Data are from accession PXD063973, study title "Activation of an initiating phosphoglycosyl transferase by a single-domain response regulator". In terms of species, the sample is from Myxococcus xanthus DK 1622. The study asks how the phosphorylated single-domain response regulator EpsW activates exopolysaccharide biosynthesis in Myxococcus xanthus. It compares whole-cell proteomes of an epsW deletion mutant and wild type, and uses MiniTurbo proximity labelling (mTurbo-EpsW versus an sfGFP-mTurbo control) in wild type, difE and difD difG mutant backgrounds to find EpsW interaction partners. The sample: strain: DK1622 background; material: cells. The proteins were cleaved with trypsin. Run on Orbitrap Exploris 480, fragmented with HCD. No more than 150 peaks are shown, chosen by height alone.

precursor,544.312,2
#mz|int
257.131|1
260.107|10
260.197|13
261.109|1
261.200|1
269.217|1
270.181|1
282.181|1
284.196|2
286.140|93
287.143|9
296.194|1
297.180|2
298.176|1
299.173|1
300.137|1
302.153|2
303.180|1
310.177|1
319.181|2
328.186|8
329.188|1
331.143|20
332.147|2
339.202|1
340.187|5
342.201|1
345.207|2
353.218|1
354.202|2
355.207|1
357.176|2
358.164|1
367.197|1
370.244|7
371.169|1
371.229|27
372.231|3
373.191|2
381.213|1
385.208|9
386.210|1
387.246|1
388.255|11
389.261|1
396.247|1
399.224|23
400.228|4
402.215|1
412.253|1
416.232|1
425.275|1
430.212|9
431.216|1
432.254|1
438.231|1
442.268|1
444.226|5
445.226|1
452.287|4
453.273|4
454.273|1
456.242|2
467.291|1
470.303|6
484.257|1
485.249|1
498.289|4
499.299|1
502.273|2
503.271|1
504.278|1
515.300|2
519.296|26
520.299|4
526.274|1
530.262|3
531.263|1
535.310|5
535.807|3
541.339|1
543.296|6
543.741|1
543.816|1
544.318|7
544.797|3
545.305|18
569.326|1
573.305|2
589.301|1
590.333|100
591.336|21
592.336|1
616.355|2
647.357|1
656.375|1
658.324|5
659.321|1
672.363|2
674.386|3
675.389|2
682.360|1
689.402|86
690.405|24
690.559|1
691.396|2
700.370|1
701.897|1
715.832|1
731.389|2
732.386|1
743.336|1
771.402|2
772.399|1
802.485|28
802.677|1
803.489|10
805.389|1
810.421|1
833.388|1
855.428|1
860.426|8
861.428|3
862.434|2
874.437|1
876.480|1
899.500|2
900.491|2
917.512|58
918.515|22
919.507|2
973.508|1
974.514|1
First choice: GLDLVAMQIK - 99%
Theoretical neutral mass: 1086.6107 Da
Matched intensity: 80%
Bonds covered: 7 of 9
Neutral mass: 1086.609 Da
Cleavage: one end was not made by the enzyme
Order not shown by the fragments: G1-L2, I9-K10
Marked peaks:
ion	m/z
y5	590.333
b3	286.140
y6	689.402
y8	917.512
y7	802.485
y3-NH3	371.229
y4	519.296
y6 isotope	690.405
b4	399.224
y8 isotope	918.515
y5 isotope	591.336
int AMQ	331.143
y2	260.197
y3	388.255
int MQ	260.107
y7 isotope	803.489
b3 isotope	287.143
int VAMQ	430.212
int DLV	328.186
y3-H2O	370.244
int AMQI	444.226
precursor-H2O++	535.310
b5	498.289
y4 isotope	520.299
b4 isotope	400.228
precursor-H2O++ isotope	535.807
y3-NH3 isotope	372.231
y8-NH3	900.491
int MQI	373.191
int AMQ isotope	332.147
int VAM	302.153
int LVA	284.196
y6++	345.207
y5-NH3	573.305
y4-NH3	502.273
y8-H2O	899.500
y3 isotope	389.261
b6	569.326
b8-H2O	810.421
int LDL	342.201
int AMQI isotope	445.226
int MQ isotope	261.109
int VAMQ isotope	431.216
b4-H2O	381.213
y5 2nd isotope	592.336
y2 isotope	261.200
int DLV isotope	329.188
b7	700.370
b7-H2O	682.360